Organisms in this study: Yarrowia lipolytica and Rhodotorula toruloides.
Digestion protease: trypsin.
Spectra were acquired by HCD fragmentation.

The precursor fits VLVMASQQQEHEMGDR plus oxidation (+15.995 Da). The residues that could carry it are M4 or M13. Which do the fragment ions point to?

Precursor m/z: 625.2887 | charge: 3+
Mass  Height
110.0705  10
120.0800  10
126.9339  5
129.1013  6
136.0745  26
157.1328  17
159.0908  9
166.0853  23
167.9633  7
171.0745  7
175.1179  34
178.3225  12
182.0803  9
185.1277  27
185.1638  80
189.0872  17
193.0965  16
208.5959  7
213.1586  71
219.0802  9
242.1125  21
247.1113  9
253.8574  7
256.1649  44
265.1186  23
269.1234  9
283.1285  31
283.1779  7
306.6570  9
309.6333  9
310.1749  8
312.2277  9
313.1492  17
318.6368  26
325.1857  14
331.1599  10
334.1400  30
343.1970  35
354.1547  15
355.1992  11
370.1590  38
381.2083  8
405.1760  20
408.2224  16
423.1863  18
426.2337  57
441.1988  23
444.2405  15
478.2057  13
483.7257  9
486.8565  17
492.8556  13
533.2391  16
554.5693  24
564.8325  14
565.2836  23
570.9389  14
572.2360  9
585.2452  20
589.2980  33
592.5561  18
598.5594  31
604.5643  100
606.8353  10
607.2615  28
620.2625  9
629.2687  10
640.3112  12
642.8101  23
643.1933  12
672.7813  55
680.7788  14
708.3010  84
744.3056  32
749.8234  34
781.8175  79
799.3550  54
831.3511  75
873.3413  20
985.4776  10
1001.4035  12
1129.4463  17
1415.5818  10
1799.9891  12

Fits M4, not M13: y11(2+) at 672.7813, y12(2+) at 708.3010 and y6 at 744.3056. The peptide is VLVM(+15.99)ASQQQEHEMGDR, with the modification on M4.

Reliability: firm, 99%
Peak identities: 708.30: y12(2+); 185.16: a2; 781.82: y13(2+); 831.35: y14(2+); 213.16: b2; 672.78: y11(2+); 799.36: y14-CH4SO(2+); 175.12: y1; 744.31: y6; 554.57: y14(3+); 873.34: y7; 405.18: int(VM(+15.99)AS); 478.21: y4; 1001.40: y8; 110.07: immonium H; 629.27: y10(2+); 1415.58: y12; 620.26: y10-H2O(2+); 312.23: b3